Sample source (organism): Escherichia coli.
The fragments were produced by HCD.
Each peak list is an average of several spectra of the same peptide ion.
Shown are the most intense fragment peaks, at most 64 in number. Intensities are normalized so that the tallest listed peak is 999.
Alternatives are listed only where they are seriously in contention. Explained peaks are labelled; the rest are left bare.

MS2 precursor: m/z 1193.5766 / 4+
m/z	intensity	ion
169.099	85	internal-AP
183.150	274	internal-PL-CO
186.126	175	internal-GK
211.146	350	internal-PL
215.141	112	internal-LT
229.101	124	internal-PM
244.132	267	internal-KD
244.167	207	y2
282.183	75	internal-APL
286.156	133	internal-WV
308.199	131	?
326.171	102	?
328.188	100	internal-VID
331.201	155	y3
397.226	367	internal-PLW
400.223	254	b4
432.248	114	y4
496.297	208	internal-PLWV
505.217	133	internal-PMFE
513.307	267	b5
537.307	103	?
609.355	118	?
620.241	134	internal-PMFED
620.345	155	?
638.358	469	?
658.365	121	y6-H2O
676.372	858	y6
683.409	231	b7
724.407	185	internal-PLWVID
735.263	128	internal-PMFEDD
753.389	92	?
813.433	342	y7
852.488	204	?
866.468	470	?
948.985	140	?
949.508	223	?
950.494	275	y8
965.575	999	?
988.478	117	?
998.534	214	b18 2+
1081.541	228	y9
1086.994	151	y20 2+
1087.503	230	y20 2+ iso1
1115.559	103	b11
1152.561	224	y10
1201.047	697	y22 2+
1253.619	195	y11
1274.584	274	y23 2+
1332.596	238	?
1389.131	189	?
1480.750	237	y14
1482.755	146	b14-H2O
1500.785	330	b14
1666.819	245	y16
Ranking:
- VGKDLGLTDESKWAPLWVIDFPMFEDDGEGGLTAMHHPFTSPK - secure, 99%
Chemical formula: C218H320N52O65S2
Intensity explained: 70%
Protein match: Aspartate--tRNA ligase (aspS, P21889)
Location: 413-455
Species: Escherichia coli
Residues the ladder does not order: V1-D4, G6-L7, T8-S11, K12-A14, P15-V18, I19-D20, P22-M23, F24-D27, G28-E29, G30-L32, P38-F39, P42-K43